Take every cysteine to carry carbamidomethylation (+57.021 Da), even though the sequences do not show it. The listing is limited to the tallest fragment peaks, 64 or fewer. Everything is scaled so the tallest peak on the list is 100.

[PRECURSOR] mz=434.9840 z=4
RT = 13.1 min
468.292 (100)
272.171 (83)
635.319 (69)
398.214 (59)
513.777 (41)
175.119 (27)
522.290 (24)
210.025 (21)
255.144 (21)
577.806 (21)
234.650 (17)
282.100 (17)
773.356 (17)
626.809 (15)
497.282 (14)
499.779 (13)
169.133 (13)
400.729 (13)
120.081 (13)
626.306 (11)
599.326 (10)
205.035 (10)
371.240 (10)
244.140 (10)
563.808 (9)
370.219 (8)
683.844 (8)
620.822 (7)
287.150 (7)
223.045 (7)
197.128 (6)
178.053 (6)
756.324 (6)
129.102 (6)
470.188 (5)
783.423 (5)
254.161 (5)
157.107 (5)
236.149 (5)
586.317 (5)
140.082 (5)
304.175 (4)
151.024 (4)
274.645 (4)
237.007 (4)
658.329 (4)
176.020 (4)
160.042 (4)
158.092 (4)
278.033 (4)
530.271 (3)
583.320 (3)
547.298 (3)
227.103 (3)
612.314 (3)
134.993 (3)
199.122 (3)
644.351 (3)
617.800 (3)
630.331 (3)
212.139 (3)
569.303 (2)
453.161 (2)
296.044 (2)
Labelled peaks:
| m/z | ion |
|---|---|
| 175.119 | y1 |
| 272.171 | y2 |
| 371.240 | y3 |
| 468.292 | y4 |
| 234.650 | y4++ |
| 583.320 | y5 |
| 620.822 | y10++ |
| 244.140 | b2 |
| 398.214 | b4 |
| 497.282 | b5 |
| 644.351 | b6 |
| 400.729 | b7++ |
| 513.777 | b9++ |
| 577.806 | b10++ |
| 635.319 | b11++ |
| 683.844 | b12++ |
| 157.107 | y1-H2O |
| 158.092 | y1-NH3 |
| 254.161 | y2-H2O |
| 255.144 | y2-NH3 |
| 612.314 | y10-NH3++ |
| 783.423 | b7-NH3 |
| 626.809 | b11-NH3++ |
| 370.219 | a4 |
| 169.133 | int. PV-CO |
| 197.128 | int. PV |
| 227.103 | int. PE |
| 304.175 | int. FR |
| 470.188 | int. PEQD |
| 530.271 | int. FRPE |
| 120.081 | immonium F |
Peptide: RSPGVFRPEQDPVPR
Confidence in the match: near certain
Modifications: none | Calculated mass: 1735.9118 Da | Precursor mass error: -2.8 ppm | Order taken from the database: R1-S2, P3-G4, P8-E9

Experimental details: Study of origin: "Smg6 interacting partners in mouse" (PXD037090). This sample is of Mus musculus origin. Experimental condition: material: testis lysate; treatment: immunoprecipitation with anti-SMG7. The digest was prepared with trypsin. For these measurements the instrument was LTQ Orbitrap Elite and fragmentation was done by HCD.